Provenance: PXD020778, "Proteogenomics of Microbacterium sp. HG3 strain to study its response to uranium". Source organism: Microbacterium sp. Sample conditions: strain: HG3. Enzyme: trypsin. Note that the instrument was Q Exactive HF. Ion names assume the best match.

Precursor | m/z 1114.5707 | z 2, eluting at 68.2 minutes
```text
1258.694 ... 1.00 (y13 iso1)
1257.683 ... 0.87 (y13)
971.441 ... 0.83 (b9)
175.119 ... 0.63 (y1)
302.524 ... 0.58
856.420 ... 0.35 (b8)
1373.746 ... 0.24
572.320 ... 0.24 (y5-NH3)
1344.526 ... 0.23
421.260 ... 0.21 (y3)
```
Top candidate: IDDALRGDDSGASAPVVPAFVR
P(correct): 60%
Other possibilities: none in contention